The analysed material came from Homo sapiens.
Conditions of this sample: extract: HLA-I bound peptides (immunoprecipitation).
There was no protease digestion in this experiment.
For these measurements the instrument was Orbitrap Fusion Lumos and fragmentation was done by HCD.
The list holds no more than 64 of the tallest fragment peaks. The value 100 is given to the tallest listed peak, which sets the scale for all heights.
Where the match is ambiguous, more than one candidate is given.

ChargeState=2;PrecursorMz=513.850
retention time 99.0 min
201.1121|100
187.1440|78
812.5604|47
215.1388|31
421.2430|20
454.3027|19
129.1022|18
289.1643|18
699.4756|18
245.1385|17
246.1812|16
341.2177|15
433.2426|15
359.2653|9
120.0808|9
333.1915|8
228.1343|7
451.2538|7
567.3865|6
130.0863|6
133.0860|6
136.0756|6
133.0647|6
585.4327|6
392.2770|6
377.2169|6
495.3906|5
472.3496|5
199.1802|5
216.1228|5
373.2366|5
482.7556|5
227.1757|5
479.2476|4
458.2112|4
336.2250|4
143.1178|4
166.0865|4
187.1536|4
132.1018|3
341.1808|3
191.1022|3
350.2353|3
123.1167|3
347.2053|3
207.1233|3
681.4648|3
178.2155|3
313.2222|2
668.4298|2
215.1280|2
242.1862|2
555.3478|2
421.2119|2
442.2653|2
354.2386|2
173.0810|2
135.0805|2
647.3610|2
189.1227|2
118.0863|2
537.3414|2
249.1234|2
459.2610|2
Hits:
  TLINLLLKV	0.99
Formula: C49H91N11O12
Theoretical neutral mass: 1025.6849 Da
Matched intensity: 41%
Bonds covered: 7 of 8
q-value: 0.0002
Source protein: UDP-N-acetylglucosamine--dolichyl-phosphate N-acetylglucosaminephosphotransferase (DPAGT1, Q9H3H5)
Location: 362-370
Organism: Homo sapiens
Fragment matches:
mz,ion
118.0863,y(1)
187.1440,a(2)
215.1388,b(2)
246.1812,y(2)
341.2177,internal LIN
359.2653,y(3)
442.2653,b(4)
454.3027,internal LINL
472.3496,y(4)
537.3414,b(5)-H2O
555.3478,b(5)
585.4327,y(5)
668.4298,b(6)
699.4756,y(6)
812.5604,y(7)